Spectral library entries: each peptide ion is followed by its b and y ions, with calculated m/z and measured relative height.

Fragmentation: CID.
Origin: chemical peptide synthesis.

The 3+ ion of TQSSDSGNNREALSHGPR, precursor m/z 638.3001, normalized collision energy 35
230.114 5 b2
233.630 1 y4^2
272.172 1 y2
277.146 1 y5^2
317.146 1 b3
329.193 1 y3
333.688 1 y6^2
369.206 1 y7^2
404.178 1 b4
433.728 1 y8^2
466.252 1 y4
511.778 1 y9^2
519.205 1 b5
524.226 1 b10^2
553.284 1 y5
568.800 1 y10^2
588.747 1 b11^2
606.237 3 b6
624.266 1 b12^2
654.332 2 y12^2
663.258 1 b7
666.368 1 y6
680.808 1 b13^2
697.848 10 y13^2
724.324 1 b14^2
737.405 1 y7
755.361 5 y14^2
777.301 1 b8
792.854 1 b15^2
798.877 19 y15^2
821.364 1 b16^2
842.393 100 y16^2
866.448 1 y8
869.891 1 b17^2
891.344 1 b9
906.423 1 y17^2
1022.549 1 y9
1047.445 1 b10
1136.592 1 y10
1176.488 1 b11
1360.609 1 b13
1447.641 1 b14
1584.700 1 b15

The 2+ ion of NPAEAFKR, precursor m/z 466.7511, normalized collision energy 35
175.119 8 y1
212.103 12 b2
261.163 1 y4^2
283.140 7 b3
303.214 3 y2
325.685 1 y5^2
361.203 24 y6^2
409.730 100 y7^2
412.183 9 b4
450.282 13 y3
483.220 4 b5
521.319 26 y4
630.288 3 b6
650.362 38 y5
721.399 18 y6
758.383 2 b7
818.452 3 y7

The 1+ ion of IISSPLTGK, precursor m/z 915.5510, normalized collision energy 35
305.182 16 y3
314.207 1 b3
401.239 1 b4
418.266 3 y4
498.292 5 b5
515.319 100 y5
602.351 31 y6
611.376 5 b6
689.383 60 y7
712.424 6 b7
769.445 5 b8
802.467 5 y8

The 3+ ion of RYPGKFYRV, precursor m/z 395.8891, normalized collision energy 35
118.086 1 y1
160.589 1 b2^2
209.116 1 b3^2
219.129 1 y3^2
237.627 1 b4^2
274.187 7 y2
292.663 53 y4^2
301.674 8 b5^2
320.172 21 b2
356.711 35 y5^2
375.208 29 b6^2
385.221 1 y6^2
417.224 1 b3
433.748 5 y7^2
437.251 66 y3
456.740 2 b7^2
474.246 87 b4
515.279 2 y8^2
534.791 3 b8^2
584.319 100 y4
602.341 36 b5
712.414 1 y5
749.409 1 b6
769.436 1 y6
866.488 1 y7

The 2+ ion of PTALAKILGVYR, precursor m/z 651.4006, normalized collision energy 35
199.108 3 b2
270.145 20 b3
338.182 11 y2
348.226 1 b7^2
360.724 1 y6^2
383.229 19 b4
424.771 3 y7^2
433.279 1 b9^2
437.251 11 y3
454.266 24 b5
460.290 3 y8^2
494.272 67 y4
516.832 6 y9^2
552.350 59 y10^2
564.345 3 b11^2
582.361 23 b6
602.874 40 y11^2
607.356 100 y5
695.445 30 b7
720.440 100 y6
808.529 38 b8
848.535 93 y7
865.551 7 b9
919.572 84 y8
964.619 11 b10
1032.656 23 y9
1103.693 17 y10
1127.682 8 b11
1204.741 3 y11

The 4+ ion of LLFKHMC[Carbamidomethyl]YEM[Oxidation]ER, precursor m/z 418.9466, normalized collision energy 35
152.584 1 y2^2
175.119 23 y1
226.102 23 y3^2
227.175 26 b2
257.484 1 b6^3
290.623 3 y4^2
304.162 100 y2
310.828 1 b7^3
320.202 3 b5^2
365.182 7 b8^3
372.155 3 y5^2
374.244 2 b3
385.723 3 b6^2
391.149 7 y8^3
433.847 3 y9^3
451.197 91 y3
452.170 25 y6^2
465.738 6 b7^2
482.870 46 y10^3
500.222 26 b11^3
502.339 3 b4
517.691 4 y7^2
547.270 37 b8^2
580.240 3 y4
586.220 1 y8^2
611.791 89 b9^2
639.398 1 b5
650.268 1 y9^2
685.309 9 b10^2
743.303 1 y5
770.438 1 b6

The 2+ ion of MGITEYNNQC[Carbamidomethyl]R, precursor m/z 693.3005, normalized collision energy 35
189.069 1 b2
302.153 10 b3
335.150 18 y2
346.151 1 y5^2
403.201 9 b4
427.682 1 y6^2
463.208 15 y3
492.204 2 y7^2
532.244 15 b5
542.727 21 y8^2
577.251 30 y4
599.269 17 y9^2
627.780 10 y10^2
695.307 1 b6
809.350 6 b7
854.357 100 y6
923.393 5 b8
983.400 52 y7
1051.451 6 b9
1084.448 73 y8
1197.532 2 y9
1211.482 5 b10
1254.553 3 y10

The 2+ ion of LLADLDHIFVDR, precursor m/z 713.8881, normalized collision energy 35
227.175 6 b2
290.146 6 y2
298.213 2 b3
389.214 8 y3
393.716 7 y6^2
413.239 11 b4
446.250 1 b8^2
451.230 3 y7^2
507.772 16 y8^2
526.324 4 b5
536.283 55 y4
565.285 24 y9^2
569.319 1 b10^2
600.804 100 y10^2
626.832 1 b11^2
641.350 7 b6
649.367 28 y5
657.346 34 y11^2
778.409 20 b7
786.426 52 y6
891.493 27 b8
901.453 51 y7
1014.537 23 y8
1038.562 9 b9
1129.564 17 y9
1137.630 8 b10
1200.601 34 y10
1252.657 17 b11
1313.685 1 y11

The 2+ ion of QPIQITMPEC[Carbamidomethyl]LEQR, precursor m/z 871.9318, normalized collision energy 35
303.178 2 y2
339.203 3 b3
432.220 4 y3
466.219 1 y7^2
467.261 1 b4
531.739 1 y8^2
545.304 4 y4
580.345 3 b5
582.263 1 y9^2
638.805 1 y10^2
681.393 2 b6
702.834 2 y11^2
705.335 5 y5
759.376 3 y12^2
807.903 10 y13^2
812.433 4 b7
834.377 5 y6
909.486 1 b8
931.430 100 y7
1038.529 1 b9
1062.471 19 y8
1163.518 42 y9
1198.559 1 b10
1276.602 9 y10
1311.644 1 b11
1404.661 4 y11
1440.686 1 b12
1517.745 2 y12
1568.745 1 b13
1614.798 1 y13

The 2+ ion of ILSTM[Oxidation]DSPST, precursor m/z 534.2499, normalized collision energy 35
207.098 4 y2
227.175 81 b2
304.150 45 y3
314.207 16 b3
391.182 21 y4
415.255 28 b4
506.209 52 y5
562.291 25 b5
653.245 8 y6
677.317 46 b6
754.292 7 y7
764.349 53 b7
841.324 100 y8
861.402 26 b8
948.434 31 b9
954.408 4 y9

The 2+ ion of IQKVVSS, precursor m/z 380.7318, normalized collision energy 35
193.082 15 y2
235.160 1 b4^2
242.150 39 b2
260.160 1 y5^2
284.694 4 b5^2
292.150 3 y3
324.190 10 y6^2
328.211 12 b6^2
370.245 3 b3
391.219 2 y4
469.313 4 b4
519.314 100 y5
568.382 25 b5
647.372 31 y6
655.414 9 b6

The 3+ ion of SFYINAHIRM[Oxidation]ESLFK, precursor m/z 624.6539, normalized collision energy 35
204.136 1 y3^2
235.108 5 b2
247.652 1 y4^2
294.181 1 y2
312.174 1 y5^2
398.171 6 b3
407.265 1 y3
417.201 1 b7^2
463.742 3 y7^2
494.297 2 y4
511.255 1 b4
520.284 2 y8^2
588.813 5 y9^2
624.332 1 y10^2
681.353 21 y11^2
689.832 1 b11^2
696.335 1 b6
733.348 1 b12^2
737.895 30 y12^2
770.375 1 y6
789.890 2 b13^2
819.427 100 y13^2
833.394 1 b7
863.424 3 b14^2
892.961 1 y14^2
926.476 1 y7
946.478 1 b8
1039.560 1 y8
1102.579 1 b9
1176.619 1 y9